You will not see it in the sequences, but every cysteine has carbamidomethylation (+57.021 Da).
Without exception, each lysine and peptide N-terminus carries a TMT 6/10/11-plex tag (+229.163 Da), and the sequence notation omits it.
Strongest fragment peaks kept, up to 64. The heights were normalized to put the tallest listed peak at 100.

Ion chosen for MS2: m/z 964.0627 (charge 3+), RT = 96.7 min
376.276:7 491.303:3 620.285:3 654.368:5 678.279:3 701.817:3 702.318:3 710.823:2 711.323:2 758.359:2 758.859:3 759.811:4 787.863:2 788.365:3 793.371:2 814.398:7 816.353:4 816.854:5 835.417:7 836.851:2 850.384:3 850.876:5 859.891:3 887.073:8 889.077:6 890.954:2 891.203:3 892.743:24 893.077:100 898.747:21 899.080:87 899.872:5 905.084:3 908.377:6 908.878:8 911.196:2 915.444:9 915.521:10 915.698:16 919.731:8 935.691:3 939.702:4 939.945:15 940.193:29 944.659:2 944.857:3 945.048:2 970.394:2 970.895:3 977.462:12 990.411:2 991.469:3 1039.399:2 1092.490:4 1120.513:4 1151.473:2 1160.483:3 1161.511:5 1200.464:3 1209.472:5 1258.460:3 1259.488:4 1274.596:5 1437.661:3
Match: DVNNYS(+79.97)SEHYLS(+79.97)DYCYDK, 55% / DVNNYSS(+79.97)EHYLS(+79.97)DYCYDK, 45%
From protein: Basal complex protein BCP1 (PF3D7_1436200, Q8ILA2) | Position in protein: 830-847 | Observed mass: 2889.166 Da
Ions assigned (top candidate):
376.276 7 y1
491.303 3 y2
620.285 3 ?
654.368 5 y3
678.279 3 b9²⁺
701.817 3 ?
702.318 3 ?
710.823 2 b10-H3PO4²⁺
711.323 2 b10-H3PO4²⁺ M+1
758.359 2 ?
758.859 3 ?
759.811 4 b10²⁺
787.863 2 y10-H3PO4²⁺
788.365 3 y10-H3PO4²⁺ M+1
793.371 2 ?
814.398 7 y4
816.353 4 b11²⁺
816.854 5 b11²⁺ M+1
835.417 7 b5
836.851 2 y10²⁺
850.384 3 ?
850.876 5 ?
859.891 3 ?
887.073 8 ?
889.077 6 ?
890.954 2 ?
891.203 3 ?
892.743 24 ?
893.077 100 ?
898.747 21 ?
899.080 87 ?
899.872 5 ?
905.084 3 ?
908.377 6 b13-H3PO4²⁺
908.878 8 b13-H3PO4²⁺ M+1
911.196 2 ?
915.444 9 ?
915.521 10 ?
915.698 16 ?
919.731 8 ?
935.691 3 ?
939.702 4 ?
939.945 15 ?
940.193 29 ?
944.659 2 ?
944.857 3 ?
945.048 2 ?
970.394 2 ?
970.895 3 ?
977.462 12 y5
990.411 2 ?
991.469 3 b7-H3PO4
1039.399 2 ?
1092.490 4 y6
1120.513 4 b8-H3PO4
1151.473 2 ?
1160.483 3 ?
1161.511 5 y7-H3PO4
1200.464 3 ?
1209.472 5 ?
1258.460 3 ?
1259.488 4 y7
1274.596 5 y8-H3PO4
1437.661 3 y9-H3PO4

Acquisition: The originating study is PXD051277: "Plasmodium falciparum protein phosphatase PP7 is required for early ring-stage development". Species of origin: Plasmodium falciparum 3D7. Experimental condition: strain: 3D7 DiCre PP7-HA:loxP; material: schizonts (saponin-lysed parasite pellet); medium: RPMI 1640 with Albumax II in human erythrocytes; extract: SMOAC phosphopeptide enrichment, basic reversed-phase fractionation; tmt channels: vehicle (DMSO) vs rapamycin-induced PP7 disruption, 5 each; fraction: fraction 4. Cleavage enzyme: trypsin. Note that the data were acquired on Orbitrap Eclipse with CID fragmentation.